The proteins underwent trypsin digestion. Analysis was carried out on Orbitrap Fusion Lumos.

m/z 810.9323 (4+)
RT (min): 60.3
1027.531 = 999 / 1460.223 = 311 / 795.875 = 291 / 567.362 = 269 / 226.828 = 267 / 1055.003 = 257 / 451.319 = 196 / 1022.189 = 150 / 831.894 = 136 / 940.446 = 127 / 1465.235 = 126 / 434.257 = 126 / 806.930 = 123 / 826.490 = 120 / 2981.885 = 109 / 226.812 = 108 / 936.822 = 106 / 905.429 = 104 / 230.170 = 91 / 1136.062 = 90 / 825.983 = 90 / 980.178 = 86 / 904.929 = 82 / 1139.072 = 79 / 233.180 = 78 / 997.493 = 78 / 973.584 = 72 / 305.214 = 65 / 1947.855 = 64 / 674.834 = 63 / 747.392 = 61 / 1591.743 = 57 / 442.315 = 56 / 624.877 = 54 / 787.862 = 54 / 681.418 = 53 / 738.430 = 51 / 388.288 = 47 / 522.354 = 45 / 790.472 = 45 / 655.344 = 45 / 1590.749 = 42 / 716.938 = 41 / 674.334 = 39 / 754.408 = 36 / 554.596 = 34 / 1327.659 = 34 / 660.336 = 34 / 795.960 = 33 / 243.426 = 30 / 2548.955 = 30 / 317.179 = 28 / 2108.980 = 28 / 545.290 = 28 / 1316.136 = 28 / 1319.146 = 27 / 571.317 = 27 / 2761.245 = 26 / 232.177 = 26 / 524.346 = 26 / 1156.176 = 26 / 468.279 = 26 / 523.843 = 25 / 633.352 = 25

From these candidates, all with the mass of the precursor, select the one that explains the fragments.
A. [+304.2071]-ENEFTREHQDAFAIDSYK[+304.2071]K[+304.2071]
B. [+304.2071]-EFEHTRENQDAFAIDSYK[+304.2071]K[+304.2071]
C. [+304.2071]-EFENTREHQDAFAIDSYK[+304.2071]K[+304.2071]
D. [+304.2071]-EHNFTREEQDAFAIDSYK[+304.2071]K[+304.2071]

D - [+304.2071]-EHNFTREEQDAFAIDSYK[+304.2071]K[+304.2071].

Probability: 0.99
Fragment matches:
tag ion: 305.21
b_1: 434.26
y_2^2: 442.32
y_1: 451.32
y_3^2: 523.84
y_3^2 M+1: 524.35
b_6^2: 545.29
b_11^3: 554.60
y_4^2: 567.36
b_2: 571.32
y_5^2: 624.88
b_8^2: 674.33
b_8^2 M+1: 674.83
y_6^2: 681.42
y_7^2: 716.94
y_8^2: 790.47
b_10^2: 795.88
y_9^2: 825.98
y_9^2 M+1: 826.49
b_12^2: 904.93
b_12^2 M+1: 905.43
b_13^2: 940.45
b_10: 1590.75
b_10 M+1: 1591.74